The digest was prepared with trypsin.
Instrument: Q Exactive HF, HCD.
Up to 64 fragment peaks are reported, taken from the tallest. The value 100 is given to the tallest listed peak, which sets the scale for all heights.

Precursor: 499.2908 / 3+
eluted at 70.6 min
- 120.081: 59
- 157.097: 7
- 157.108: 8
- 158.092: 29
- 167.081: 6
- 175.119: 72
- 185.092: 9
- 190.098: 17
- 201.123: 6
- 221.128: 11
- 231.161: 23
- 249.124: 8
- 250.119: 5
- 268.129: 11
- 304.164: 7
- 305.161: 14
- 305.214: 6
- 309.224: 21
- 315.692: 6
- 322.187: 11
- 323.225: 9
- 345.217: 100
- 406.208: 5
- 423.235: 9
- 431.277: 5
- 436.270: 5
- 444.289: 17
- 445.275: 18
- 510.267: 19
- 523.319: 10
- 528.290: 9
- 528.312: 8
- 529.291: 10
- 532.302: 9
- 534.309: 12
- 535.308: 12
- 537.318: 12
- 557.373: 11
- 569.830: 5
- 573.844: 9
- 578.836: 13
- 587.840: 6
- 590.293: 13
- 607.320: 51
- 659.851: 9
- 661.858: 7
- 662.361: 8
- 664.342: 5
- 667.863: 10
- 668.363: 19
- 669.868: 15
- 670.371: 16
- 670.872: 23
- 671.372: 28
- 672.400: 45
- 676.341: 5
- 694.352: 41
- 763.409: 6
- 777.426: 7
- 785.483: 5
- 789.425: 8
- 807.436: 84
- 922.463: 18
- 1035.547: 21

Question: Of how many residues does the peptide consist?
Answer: Its length is 10 residues.

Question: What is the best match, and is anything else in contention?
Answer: [TMTpro]-RIDISPSTFR [almost certain, 99%]

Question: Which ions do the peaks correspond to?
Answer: imm. F 120.081; internal SP-CO 157.097; y1-H2O 157.108; y1-NH3 158.092; internal SP-H2O 167.081; y1 175.119; internal SP 185.092; internal IS 201.123; internal TF-CO 221.128; b1++ 231.161; internal TF 249.124; y5++ 304.164; y2-NH3 305.161; intact tag 305.214; y2 322.187; b3++ 345.217; y3-NH3 406.208; y3 423.235; b5-H2O++ 436.270; b5++ 445.275; y4 510.267; b7-H2O++ 528.312; b7++ 537.318; b2-NH3 557.373; b8-H2O++ 578.836; b8++ 587.840; y5-NH3 590.293; y5 607.320; b3-NH3 672.400; y6-H2O 676.341; y6 694.352; b4-NH3 785.483; y7-H2O 789.425; y7 807.436; y8 922.463; y9 1035.547

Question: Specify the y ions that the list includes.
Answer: y1, y2, y3, y4, y5, y6, y7, y8 and y9.

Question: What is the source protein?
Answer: Thyroid hormone receptor-associated protein 3 (Thrap3, Q569Z6), residues 675 to 684.